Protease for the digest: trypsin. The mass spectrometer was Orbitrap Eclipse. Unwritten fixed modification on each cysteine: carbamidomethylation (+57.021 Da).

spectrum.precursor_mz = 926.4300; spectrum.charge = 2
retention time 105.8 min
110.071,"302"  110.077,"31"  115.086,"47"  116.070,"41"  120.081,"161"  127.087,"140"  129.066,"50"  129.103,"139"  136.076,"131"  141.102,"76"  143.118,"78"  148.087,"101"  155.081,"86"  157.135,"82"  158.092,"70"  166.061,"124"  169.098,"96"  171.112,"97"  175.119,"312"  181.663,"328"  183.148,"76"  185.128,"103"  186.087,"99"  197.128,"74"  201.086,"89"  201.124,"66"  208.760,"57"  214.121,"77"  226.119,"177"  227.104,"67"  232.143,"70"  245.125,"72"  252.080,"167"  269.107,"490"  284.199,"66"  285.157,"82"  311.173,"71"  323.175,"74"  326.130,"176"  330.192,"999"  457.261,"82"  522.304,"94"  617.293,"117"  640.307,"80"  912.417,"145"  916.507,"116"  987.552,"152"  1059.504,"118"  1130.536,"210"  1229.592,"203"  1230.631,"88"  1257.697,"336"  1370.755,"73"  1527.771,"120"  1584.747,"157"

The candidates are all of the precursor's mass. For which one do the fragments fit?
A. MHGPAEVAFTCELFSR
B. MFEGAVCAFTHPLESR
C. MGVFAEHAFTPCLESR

Answer: A
b and y ions that find a matching peak: 8 for A, 1 for B and 1 for C.

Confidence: secure, 99%
Fragment ions:
ion	m/z
y1	175.119
y4	522.304
y7	912.417
y8	1059.504
y9	1130.536
y10	1229.592
b2	269.107
b3	326.130
y1-NH3	158.092
y2-NH3	245.125
internal GPA	226.119
Imm-H	110.071
Imm-F	120.081